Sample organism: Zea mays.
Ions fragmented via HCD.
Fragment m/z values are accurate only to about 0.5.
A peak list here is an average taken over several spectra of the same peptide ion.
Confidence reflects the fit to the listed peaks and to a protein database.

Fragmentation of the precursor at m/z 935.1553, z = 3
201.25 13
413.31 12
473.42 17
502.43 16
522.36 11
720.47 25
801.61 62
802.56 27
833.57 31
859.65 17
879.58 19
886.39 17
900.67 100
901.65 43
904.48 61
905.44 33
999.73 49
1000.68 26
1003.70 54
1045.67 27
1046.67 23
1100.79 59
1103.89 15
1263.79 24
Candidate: GSPLHDLLAVSSFSEYTVVDVNQVVK (0.90)
Formula: C126H199N31O41
Intensity explained: 80%
Backbone bonds with an ion: 10 of 25
Residues whose order the peaks leave open: G1-L7, S11-E15, D20-N22, Q23-K26
Ions assigned:
* 473.42 = y4
* 502.43 = b10(2+)
* 720.47 = b7
* 801.61 = y7
* 802.56 = y7+i
* 833.57 = b8
* 900.67 = y8
* 901.65 = y8+i
* 904.48 = b9
* 905.44 = b9+i
* 999.73 = y9
* 1000.68 = y9+i
* 1003.70 = b10
* 1100.79 = y10
* 1263.79 = y11